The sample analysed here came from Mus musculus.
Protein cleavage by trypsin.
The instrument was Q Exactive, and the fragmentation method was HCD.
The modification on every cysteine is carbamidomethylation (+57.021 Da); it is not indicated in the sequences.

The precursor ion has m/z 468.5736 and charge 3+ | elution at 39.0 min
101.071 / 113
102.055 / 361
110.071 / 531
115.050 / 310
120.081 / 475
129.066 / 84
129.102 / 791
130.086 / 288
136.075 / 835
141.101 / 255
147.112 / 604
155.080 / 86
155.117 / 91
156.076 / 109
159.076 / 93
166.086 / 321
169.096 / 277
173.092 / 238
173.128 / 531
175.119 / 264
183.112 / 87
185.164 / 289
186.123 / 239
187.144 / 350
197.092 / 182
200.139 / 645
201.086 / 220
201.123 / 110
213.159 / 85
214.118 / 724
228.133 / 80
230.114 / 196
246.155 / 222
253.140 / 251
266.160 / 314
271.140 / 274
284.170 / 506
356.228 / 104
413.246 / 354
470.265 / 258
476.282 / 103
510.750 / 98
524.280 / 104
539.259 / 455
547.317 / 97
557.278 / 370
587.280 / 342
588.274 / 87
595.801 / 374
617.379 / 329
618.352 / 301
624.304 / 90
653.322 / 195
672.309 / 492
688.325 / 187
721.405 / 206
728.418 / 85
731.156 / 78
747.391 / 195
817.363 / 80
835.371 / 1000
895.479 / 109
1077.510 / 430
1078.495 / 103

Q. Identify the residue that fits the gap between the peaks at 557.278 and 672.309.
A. gap=115.031; residue=aspartate (D); residue mass=115.027

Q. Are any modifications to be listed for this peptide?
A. Yes, the following: a diglycine remnant of ubiquitin on K4.

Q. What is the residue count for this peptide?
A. A total of 10 residues.

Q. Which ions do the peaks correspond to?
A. 147.112 y(1), 284.170 y(2), 557.278 y(4), 672.309 y(5), 835.371 y(6), 1077.510 y(7), 539.259 y(7)(2+), 595.801 y(8)(2+), 214.118 b(2), 129.102 y(1)-H2O, 130.086 y(1)-NH3, 266.160 y(2)-H2O, 817.363 y(6)-H2O, 197.092 b(2)-NH3, 186.123 a(2), 200.139 NL-CO internal, 228.133 NL internal, 356.228 LK[+114.0429] internal, 110.071 immonium H, 136.075 immonium Y

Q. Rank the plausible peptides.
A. VNLK[+114.0429]YDSWHK
Confidence: 99%

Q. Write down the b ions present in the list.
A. b2.

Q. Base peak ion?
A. The peak at m/z 835.371 is assigned to y(6), which represents the last 6 residues (YDSWHK), charge 1+.